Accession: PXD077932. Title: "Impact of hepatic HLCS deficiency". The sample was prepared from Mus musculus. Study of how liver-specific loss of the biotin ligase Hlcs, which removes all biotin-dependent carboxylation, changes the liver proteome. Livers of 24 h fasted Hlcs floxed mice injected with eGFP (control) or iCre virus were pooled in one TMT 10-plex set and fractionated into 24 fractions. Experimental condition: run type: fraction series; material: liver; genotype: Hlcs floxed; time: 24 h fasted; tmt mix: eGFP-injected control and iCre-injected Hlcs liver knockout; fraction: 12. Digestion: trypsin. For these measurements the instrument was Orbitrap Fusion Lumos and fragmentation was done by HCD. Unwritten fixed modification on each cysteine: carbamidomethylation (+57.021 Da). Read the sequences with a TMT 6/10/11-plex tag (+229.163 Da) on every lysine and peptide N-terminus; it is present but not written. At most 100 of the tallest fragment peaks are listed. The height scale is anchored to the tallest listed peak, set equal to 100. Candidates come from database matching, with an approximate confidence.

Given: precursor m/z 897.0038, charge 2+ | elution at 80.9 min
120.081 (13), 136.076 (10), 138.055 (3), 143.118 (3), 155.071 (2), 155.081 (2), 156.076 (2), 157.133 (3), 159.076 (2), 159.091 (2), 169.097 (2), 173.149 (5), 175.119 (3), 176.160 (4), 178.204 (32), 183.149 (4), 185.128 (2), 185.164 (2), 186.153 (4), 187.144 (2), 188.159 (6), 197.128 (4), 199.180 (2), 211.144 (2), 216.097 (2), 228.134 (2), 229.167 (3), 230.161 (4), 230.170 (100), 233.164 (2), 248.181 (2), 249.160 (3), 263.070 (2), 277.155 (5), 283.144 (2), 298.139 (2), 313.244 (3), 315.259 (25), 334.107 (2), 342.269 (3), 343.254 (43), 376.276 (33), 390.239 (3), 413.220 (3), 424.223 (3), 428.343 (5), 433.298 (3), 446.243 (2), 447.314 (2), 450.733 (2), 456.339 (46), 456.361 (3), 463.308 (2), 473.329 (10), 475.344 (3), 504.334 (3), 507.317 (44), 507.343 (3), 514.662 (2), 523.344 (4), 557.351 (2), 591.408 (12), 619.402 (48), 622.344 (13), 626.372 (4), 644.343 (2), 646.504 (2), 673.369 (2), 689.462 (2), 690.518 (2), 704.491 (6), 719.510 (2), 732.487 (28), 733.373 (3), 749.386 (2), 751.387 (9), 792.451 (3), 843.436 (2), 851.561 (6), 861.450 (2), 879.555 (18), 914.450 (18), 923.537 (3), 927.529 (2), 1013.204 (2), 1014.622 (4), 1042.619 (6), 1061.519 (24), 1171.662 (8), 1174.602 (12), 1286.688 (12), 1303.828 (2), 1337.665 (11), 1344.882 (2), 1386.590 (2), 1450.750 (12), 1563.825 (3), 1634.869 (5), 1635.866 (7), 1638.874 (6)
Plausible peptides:
  ILYLFYEDMK [0.99]
Mods: only the fixed ones; Calculated monoisotopic mass: 1791.9887 Da; Precursor mass error: +2.4 ppm; Explained intensity: 72%; Cleavages seen: 9 of 9; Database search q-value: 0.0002; Measured neutral mass: 1791.993 Da; Order not fixed by the main ion series: none
Annotated peaks: immonium F (120.08) | immonium Y (136.08) | tag ion (230.17) | int. LY-CO (249.16) | int. LY (277.16) | a1+ (315.26) | b1+ (343.25) | y1+ (376.28) | int. LYL (390.24) | int. YLF (424.22) | a2+ (428.34) | b2+ (456.34) | y2+ (507.32) | a3+ (591.41) | b3+ (619.40) | y3+ (622.34) | a4+ (704.49) | b4+ (732.49) | y4-H2O+ (733.37) | y4+ (751.39) | a5+ (851.56) | b5+ (879.56) | y5+ (914.45) | a6+ (1014.62) | b6+ (1042.62) | y6+ (1061.52) | b7+ (1171.66) | y7+ (1174.60) | b8+ (1286.69) | y8+ (1337.67) | y9+ (1450.75)